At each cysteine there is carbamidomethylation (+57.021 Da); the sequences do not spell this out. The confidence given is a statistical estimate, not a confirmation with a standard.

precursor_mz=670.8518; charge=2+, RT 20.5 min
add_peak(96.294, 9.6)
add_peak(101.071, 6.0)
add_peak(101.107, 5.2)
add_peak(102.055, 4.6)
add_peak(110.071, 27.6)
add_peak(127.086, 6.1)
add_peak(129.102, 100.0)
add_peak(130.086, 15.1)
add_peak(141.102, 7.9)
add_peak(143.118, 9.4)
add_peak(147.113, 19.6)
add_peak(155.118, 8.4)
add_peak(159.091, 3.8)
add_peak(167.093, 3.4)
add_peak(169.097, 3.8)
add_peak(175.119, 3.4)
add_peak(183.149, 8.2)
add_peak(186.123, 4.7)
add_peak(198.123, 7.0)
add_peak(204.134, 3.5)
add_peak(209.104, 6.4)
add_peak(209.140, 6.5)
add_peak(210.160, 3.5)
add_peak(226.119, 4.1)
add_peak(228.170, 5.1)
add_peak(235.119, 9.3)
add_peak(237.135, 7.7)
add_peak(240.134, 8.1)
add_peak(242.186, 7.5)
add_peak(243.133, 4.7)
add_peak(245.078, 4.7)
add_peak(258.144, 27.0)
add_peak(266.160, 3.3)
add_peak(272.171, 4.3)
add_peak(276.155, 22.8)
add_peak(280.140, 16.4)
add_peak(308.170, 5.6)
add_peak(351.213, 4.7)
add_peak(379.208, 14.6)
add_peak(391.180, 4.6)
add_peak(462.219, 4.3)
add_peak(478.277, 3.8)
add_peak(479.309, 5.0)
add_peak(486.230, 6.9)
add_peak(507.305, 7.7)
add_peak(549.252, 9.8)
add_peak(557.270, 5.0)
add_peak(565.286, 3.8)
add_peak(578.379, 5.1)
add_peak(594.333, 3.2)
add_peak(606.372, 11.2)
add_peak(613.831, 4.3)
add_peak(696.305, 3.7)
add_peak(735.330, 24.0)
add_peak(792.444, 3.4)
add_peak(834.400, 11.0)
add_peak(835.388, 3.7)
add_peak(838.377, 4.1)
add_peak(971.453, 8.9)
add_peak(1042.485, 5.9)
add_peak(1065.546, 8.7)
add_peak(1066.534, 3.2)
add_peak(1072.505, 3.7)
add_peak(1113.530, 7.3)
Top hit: KVAAHVWSADEK
P(correct): 0.99
Elemental formula: C60H93N17O18; Precursor error: +0.4 ppm; Intensity explained: 73%; Bonds covered: 10 of 11; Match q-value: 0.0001; Species: Escherichia coli; Observed mass: 1339.689 Da; Order not shown by the fragments: K1-V2
Peak labels:
add_peak(96.294, 9.6) [?]
add_peak(101.071, 6.0) [?]
add_peak(101.107, 5.2) [a1]
add_peak(102.055, 4.6) [E immonium]
add_peak(110.071, 27.6) [H immonium]
add_peak(127.086, 6.1) [?]
add_peak(129.102, 100.0) [y1-H2O]
add_peak(130.086, 15.1) [y1-NH3]
add_peak(141.102, 7.9) [?]
add_peak(143.118, 9.4) [?]
add_peak(147.113, 19.6) [y1]
add_peak(155.118, 8.4) [?]
add_peak(159.091, 3.8) [W immonium]
add_peak(167.093, 3.4) [?]
add_peak(169.097, 3.8) [?]
add_peak(175.119, 3.4) [?]
add_peak(183.149, 8.2) [?]
add_peak(186.123, 4.7) [?]
add_peak(198.123, 7.0) [?]
add_peak(204.134, 3.5) [?]
add_peak(209.104, 6.4) [int AH]
add_peak(209.140, 6.5) [int HV-CO]
add_peak(210.160, 3.5) [b2-H2O]
add_peak(226.119, 4.1) [?]
add_peak(228.170, 5.1) [b2]
add_peak(235.119, 9.3) [?]
add_peak(237.135, 7.7) [int HV]
add_peak(240.134, 8.1) [?]
add_peak(242.186, 7.5) [?]
add_peak(243.133, 4.7) [?]
add_peak(245.078, 4.7) [int DE]
add_peak(258.144, 27.0) [y2-H2O]
add_peak(266.160, 3.3) [?]
add_peak(272.171, 4.3) [?]
add_peak(276.155, 22.8) [y2]
add_peak(280.140, 16.4) [int AAH]
add_peak(308.170, 5.6) [int AHV]
add_peak(351.213, 4.7) [?]
add_peak(379.208, 14.6) [int VAAH]
add_peak(391.180, 4.6) [y3]
add_peak(462.219, 4.3) [y4]
add_peak(478.277, 3.8) [?]
add_peak(479.309, 5.0) [a5]
add_peak(486.230, 6.9) [y8^2]
add_peak(507.305, 7.7) [b5]
add_peak(549.252, 9.8) [y5]
add_peak(557.270, 5.0) [y10^2]
add_peak(565.286, 3.8) [?]
add_peak(578.379, 5.1) [a6]
add_peak(594.333, 3.2) [?]
add_peak(606.372, 11.2) [b6]
add_peak(613.831, 4.3) [?]
add_peak(696.305, 3.7) [?]
add_peak(735.330, 24.0) [y6]
add_peak(792.444, 3.4) [b7]
add_peak(834.400, 11.0) [y7]
add_peak(835.388, 3.7) [?]
add_peak(838.377, 4.1) [?]
add_peak(971.453, 8.9) [y8]
add_peak(1042.485, 5.9) [y9]
add_peak(1065.546, 8.7) [b10]
add_peak(1066.534, 3.2) [?]
add_peak(1072.505, 3.7) [?]
add_peak(1113.530, 7.3) [y10]

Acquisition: Sample: Escherichia coli. Digestion enzyme: trypsin. Acquired on Q Exactive with HCD.